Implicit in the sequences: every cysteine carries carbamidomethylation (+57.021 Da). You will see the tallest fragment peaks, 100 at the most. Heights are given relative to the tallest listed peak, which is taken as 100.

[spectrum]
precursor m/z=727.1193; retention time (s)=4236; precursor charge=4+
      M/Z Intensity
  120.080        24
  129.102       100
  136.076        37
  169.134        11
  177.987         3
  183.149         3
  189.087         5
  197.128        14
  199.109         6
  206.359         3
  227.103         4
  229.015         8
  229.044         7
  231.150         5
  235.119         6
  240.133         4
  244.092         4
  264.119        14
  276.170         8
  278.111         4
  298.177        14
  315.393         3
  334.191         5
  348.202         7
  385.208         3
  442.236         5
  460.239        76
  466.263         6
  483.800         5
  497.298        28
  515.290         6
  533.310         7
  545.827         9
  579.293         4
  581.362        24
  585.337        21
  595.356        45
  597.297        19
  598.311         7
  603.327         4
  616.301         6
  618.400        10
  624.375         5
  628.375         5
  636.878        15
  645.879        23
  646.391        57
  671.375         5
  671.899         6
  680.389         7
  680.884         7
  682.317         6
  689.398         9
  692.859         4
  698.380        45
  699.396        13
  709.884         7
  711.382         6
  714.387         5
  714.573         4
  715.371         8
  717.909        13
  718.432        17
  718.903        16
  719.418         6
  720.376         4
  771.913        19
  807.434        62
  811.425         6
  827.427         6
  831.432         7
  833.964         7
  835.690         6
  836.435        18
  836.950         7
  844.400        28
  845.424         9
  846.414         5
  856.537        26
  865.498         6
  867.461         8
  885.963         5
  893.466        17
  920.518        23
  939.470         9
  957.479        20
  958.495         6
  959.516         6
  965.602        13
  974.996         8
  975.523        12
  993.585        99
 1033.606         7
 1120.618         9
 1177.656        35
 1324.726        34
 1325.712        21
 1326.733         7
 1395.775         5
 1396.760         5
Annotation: 120.080 -> b2-H2O 2+, 136.076 -> immonium Y, 235.119 -> b4-H2O 2+, 240.133 -> b2-NH3, 585.337 -> y10 2+, 603.327 -> y5, 616.301 -> b5, 682.317 -> b11 2+, 698.380 -> y12 2+, 715.371 -> b6, 771.913 -> y13 2+, 827.427 -> y14-H2O 2+, 831.432 -> y7, 836.435 -> y14 2+, 844.400 -> b7, 893.466 -> y15 2+, 939.470 -> b23 3+, 957.479 -> b8, 959.516 -> y8, 974.996 -> y16 2+, 1395.775 -> y12
Best hit: KQETEVELYNEFPEPIKLDKNDRA
Assignment confidence: 0.99
Backbone bonds with an ion: 13 of 23
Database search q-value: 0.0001
Protein: Ras-related protein Rab-7a (RAB7A, P51149)
Protein positions: 175-198
Taxon: Homo sapiens
Precursor neutral mass: 2904.448 Da
Residues the ladder does not order: K1-E5, P13-E14, P15-I16, L18-D19, K20-R23
Another precursor seems to contribute: KFGSLLPIHPVTSG/2 at m/z 726.91, with 264.119 -> y3, 276.170 -> b2, 460.239 -> y5, 533.310 -> b5, 597.297 -> y6, 646.391 -> b6, 807.434 -> y8, 920.518 -> y9, 993.585 -> b9, 1033.606 -> y10, 1177.656 -> y12, 1324.726 -> y13

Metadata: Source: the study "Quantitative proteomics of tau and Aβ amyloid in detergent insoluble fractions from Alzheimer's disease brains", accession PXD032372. Organism: Homo sapiens. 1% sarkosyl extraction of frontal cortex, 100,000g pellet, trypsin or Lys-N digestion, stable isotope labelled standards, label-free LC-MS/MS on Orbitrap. Recorded for this sample: material: frontal cortex; clinical group: Alzheimer's disease. The proteins were cleaved with Lys-N. Recorded with HCD fragmentation (instrument: Orbitrap Eclipse).